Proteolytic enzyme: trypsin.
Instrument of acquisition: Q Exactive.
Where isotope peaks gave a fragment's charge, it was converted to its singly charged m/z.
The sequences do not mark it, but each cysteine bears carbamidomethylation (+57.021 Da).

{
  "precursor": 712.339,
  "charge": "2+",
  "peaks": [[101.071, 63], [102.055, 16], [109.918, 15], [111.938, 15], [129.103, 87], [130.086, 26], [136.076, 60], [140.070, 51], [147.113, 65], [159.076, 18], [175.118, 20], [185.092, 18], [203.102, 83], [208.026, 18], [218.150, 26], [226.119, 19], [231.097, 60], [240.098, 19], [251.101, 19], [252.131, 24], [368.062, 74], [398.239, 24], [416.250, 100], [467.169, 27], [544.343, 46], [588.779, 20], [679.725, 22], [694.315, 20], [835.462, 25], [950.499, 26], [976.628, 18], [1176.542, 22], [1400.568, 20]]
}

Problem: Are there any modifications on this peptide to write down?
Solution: No, nothing to report.

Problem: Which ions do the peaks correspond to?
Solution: y1 +K = 147.113, y2 +A = 218.150, y4 +PT = 416.250, y5 +K = 544.343, y7 +YQ = 835.462, y8 +D = 950.499, b2 +TE = 231.097, y1-H2O = 129.103, y1-NH3 = 130.086, y4-H2O = 398.239, y10-NH3 = 1176.542, y10-NH3^2 = 588.779, a2 = 203.102, immonium Q = 101.071, immonium E = 102.055, immonium Y = 136.076

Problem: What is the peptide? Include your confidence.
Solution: TEQDDYQKPTAK - 0.99